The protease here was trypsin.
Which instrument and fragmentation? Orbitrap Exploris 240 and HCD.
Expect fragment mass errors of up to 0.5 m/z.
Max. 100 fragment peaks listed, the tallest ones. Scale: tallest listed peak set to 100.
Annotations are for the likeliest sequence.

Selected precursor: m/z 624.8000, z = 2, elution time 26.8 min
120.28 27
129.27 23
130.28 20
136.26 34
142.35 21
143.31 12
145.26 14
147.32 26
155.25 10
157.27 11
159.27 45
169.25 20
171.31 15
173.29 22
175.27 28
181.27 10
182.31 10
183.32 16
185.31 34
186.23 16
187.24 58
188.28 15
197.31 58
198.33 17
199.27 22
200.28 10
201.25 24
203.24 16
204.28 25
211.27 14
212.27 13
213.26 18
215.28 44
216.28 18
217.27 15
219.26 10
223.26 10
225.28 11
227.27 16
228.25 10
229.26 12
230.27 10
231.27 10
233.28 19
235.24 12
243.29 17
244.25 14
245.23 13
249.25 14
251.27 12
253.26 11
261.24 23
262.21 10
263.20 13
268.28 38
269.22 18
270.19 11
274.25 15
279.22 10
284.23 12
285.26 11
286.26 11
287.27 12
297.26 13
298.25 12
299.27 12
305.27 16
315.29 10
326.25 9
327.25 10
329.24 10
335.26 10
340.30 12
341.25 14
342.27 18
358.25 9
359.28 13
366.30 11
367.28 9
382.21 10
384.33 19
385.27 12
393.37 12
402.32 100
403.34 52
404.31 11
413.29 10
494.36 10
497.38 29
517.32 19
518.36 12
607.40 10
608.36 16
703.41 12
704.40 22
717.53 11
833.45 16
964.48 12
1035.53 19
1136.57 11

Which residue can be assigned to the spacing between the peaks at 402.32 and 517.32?
Taking the difference yields 115.00, in agreement with aspartate (D), residue mass 115.03.

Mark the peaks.
y1 +K at 147.32 | y2 +G at 204.28 | y3 +T at 305.27 | y4 +P at 402.32 | y5 +D at 517.32 | y6 +W at 703.41 | b2 +IT at 215.28 | b3 +A at 286.26 | y1-H2O at 129.27 | b2-H2O at 197.31 | b3-H2O at 268.28 | a2 at 187.24 | W immonium at 159.27

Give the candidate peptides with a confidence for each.
ITAMEWDPTGK
Reliability: 0.99

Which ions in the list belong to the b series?
b2 and b3.